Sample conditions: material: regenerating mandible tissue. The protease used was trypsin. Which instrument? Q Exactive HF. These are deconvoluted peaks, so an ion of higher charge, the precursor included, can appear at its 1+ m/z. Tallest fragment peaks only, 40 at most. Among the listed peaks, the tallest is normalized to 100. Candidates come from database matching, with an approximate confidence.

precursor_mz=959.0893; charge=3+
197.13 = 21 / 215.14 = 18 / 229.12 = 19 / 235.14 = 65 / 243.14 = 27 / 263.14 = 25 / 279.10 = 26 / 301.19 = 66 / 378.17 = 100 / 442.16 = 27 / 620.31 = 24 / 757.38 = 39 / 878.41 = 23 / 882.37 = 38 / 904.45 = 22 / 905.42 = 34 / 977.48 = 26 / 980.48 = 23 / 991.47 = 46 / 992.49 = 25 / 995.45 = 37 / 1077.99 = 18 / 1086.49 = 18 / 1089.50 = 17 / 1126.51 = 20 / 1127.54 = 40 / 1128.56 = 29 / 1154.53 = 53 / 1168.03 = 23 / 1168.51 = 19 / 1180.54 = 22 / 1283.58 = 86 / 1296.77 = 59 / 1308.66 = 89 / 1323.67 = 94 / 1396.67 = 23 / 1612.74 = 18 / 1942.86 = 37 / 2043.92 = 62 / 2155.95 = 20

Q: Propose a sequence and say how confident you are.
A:
#1 VYDYYQTSDQSEIEYSFHC(cam)EALK (0.99)

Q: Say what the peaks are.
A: 215.14 [internal EI-CO] | 235.14 [a2] | 243.14 [internal EI] | 263.14 [b2] | 279.10 [internal YD] | 378.17 [b3] | 442.16 [internal YDY] | 620.31 [y5] | 757.38 [y6] | 904.45 [y7] | 991.47 [y8] | 1077.99 [y18-NH3²⁺] | 1086.49 [y18²⁺] | 1154.53 [y9] | 1168.03 [y19²⁺] | 1283.58 [y10] | 1396.67 [y11] | 1612.74 [y13] | 1942.86 [y16] | 2043.92 [y17]